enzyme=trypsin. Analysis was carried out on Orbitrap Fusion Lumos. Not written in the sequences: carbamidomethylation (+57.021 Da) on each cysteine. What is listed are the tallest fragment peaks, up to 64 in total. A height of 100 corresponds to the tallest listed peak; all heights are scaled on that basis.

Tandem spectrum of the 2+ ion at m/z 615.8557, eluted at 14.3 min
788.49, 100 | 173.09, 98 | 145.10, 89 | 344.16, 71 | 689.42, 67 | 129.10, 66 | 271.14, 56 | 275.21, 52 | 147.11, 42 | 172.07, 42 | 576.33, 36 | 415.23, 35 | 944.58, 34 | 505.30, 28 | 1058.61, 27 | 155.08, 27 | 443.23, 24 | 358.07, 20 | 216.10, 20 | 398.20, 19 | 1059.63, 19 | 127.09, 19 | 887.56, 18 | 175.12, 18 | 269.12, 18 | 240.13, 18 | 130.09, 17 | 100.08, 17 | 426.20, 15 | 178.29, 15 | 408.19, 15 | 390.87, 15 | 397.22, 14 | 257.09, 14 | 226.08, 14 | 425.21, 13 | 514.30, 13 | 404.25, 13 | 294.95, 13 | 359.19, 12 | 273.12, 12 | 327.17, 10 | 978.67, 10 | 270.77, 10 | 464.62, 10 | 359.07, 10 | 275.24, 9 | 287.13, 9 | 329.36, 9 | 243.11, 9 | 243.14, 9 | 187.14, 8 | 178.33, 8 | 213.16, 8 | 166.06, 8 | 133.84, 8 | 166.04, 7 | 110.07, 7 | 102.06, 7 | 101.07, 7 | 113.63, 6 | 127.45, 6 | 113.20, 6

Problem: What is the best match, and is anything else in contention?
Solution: ATNGVVLATEKK (99%)

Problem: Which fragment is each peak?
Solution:
* 147.11 = y1
* 275.21 = y2
* 404.25 = y3
* 505.30 = y4
* 576.33 = y5
* 689.42 = y6
* 788.49 = y7
* 887.56 = y8
* 944.58 = y9
* 1058.61 = y10
* 173.09 = b2
* 287.13 = b3
* 344.16 = b4
* 443.23 = b5
* 129.10 = y1-H2O
* 130.09 = y1-NH3
* 155.08 = b2-H2O
* 269.12 = b3-H2O
* 425.21 = b5-H2O
* 426.20 = b5-NH3
* 145.10 = a2
* 415.23 = a5
* 172.07 = internal NG
* 213.16 = internal VL
* 216.10 = internal TN
* 271.14 = internal NGV
* 273.12 = internal TNG
* 359.19 = internal TEK
* 102.06 = imm(E)